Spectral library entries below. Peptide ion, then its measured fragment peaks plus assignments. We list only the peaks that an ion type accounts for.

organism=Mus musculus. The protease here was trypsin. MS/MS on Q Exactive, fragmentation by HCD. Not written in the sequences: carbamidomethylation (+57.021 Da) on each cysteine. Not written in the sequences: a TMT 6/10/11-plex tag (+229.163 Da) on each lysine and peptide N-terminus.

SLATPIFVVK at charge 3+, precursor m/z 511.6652
Mz: 120.081 | I: 100 | assignment: immonium F
Mz: 183.149 | I: 13 | assignment: internal PI-CO
Mz: 211.144 | I: 5 | assignment: internal PI
Mz: 219.148 | I: 13 | assignment: internal FV-CO
Mz: 230.170 | I: 37 | assignment: intact tag
Mz: 247.143 | I: 4 | assignment: internal FV
Mz: 317.201 | I: 6 | assignment: b1
Mz: 358.211 | I: 2 | assignment: internal PIF
Mz: 376.275 | I: 52 | assignment: y1
Mz: 402.290 | I: 3 | assignment: a2
Mz: 412.275 | I: 3 | assignment: b2-H2O
Mz: 430.285 | I: 13 | assignment: b2
Mz: 473.328 | I: 3 | assignment: a3
Mz: 475.343 | I: 59 | assignment: y2
Mz: 501.322 | I: 26 | assignment: b3
Mz: 574.373 | I: 4 | assignment: a4
Mz: 574.411 | I: 20 | assignment: y3
Mz: 584.359 | I: 37 | assignment: b4-H2O
Mz: 602.369 | I: 58 | assignment: b4
Mz: 681.411 | I: 3 | assignment: b5-H2O
Mz: 699.417 | I: 2 | assignment: b5
Mz: 721.479 | I: 17 | assignment: y4
Mz: 784.511 | I: 7 | assignment: a6
Mz: 812.506 | I: 22 | assignment: b6
Mz: 959.574 | I: 3 | assignment: b7
Estimated probability: 0.99

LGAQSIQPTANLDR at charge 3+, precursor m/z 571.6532
Mz: 101.071 | I: 28 | assignment: immonium Q
Mz: 158.092 | I: 8 | assignment: y1-NH3
Mz: 175.119 | I: 53 | assignment: y1
Mz: 230.170 | I: 100 | assignment: intact tag
Mz: 315.259 | I: 6 | assignment: a1
Mz: 343.253 | I: 11 | assignment: b1
Mz: 384.187 | I: 6 | assignment: internal PTAN
Mz: 400.275 | I: 18 | assignment: b2
Mz: 443.317 | I: 9 | assignment: a3
Mz: 448.731 | I: 7 | assignment: y8-H2O 2+
Mz: 471.312 | I: 43 | assignment: b3
Mz: 588.308 | I: 10 | assignment: y5
Mz: 599.370 | I: 48 | assignment: b4
Mz: 658.406 | I: 18 | assignment: a5
Mz: 668.391 | I: 41 | assignment: b5-H2O
Mz: 686.402 | I: 65 | assignment: b5
Mz: 689.354 | I: 16 | assignment: y6
Mz: 768.399 | I: 7 | assignment: y7-H2O
Mz: 771.490 | I: 7 | assignment: a6
Mz: 786.408 | I: 65 | assignment: y7
Mz: 799.486 | I: 8 | assignment: b6
Mz: 897.440 | I: 11 | assignment: y8-NH3
Mz: 914.467 | I: 10 | assignment: y8
Estimated probability: 0.99

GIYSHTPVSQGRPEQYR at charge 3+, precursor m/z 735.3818
Mz: 110.071 | I: 100 | assignment: immonium H
Mz: 112.087 | I: 11 | assignment: immonium R-NH3
Mz: 136.075 | I: 11 | assignment: immonium Y
Mz: 158.092 | I: 11 | assignment: y1-NH3
Mz: 169.133 | I: 24 | assignment: internal PV-CO
Mz: 175.119 | I: 75 | assignment: y1
Mz: 197.128 | I: 10 | assignment: internal PV
Mz: 230.170 | I: 45 | assignment: intact tag
Mz: 239.113 | I: 9 | assignment: internal HT
Mz: 259.196 | I: 8 | assignment: a1
Mz: 287.191 | I: 27 | assignment: b1
Mz: 355.160 | I: 9 | assignment: internal PEQ
Mz: 372.281 | I: 20 | assignment: a2
Mz: 385.213 | I: 10 | assignment: b5-H2O 2+
Mz: 394.218 | I: 18 | assignment: b5 2+
Mz: 400.275 | I: 22 | assignment: b2
Mz: 435.735 | I: 9 | assignment: b6-H2O 2+
Mz: 444.741 | I: 25 | assignment: b6 2+
Mz: 466.241 | I: 20 | assignment: y3
Mz: 563.339 | I: 26 | assignment: b3
Mz: 622.376 | I: 10 | assignment: a4
Mz: 632.360 | I: 12 | assignment: b4-H2O
Mz: 650.371 | I: 54 | assignment: b4
Mz: 658.840 | I: 22 | assignment: y11 2+
Mz: 692.335 | I: 36 | assignment: y5
Mz: 709.362 | I: 7 | assignment: y12 2+
Mz: 729.383 | I: 9 | assignment: parent-H2O 3+
Mz: 759.431 | I: 13 | assignment: a5
Mz: 777.892 | I: 12 | assignment: y13 2+
Mz: 787.429 | I: 18 | assignment: b5
Mz: 821.406 | I: 9 | assignment: y14 2+
Mz: 888.426 | I: 8 | assignment: y7-NH3
Mz: 902.937 | I: 15 | assignment: y15 2+
Mz: 1016.499 | I: 12 | assignment: y8-NH3
Mz: 1103.521 | I: 27 | assignment: y9-NH3
Mz: 1202.587 | I: 7 | assignment: y10-NH3
Mz: 1299.643 | I: 42 | assignment: y11-NH3
Mz: 1316.670 | I: 10 | assignment: y11
Mz: 1400.689 | I: 7 | assignment: y12-NH3
Estimated probability: 0.99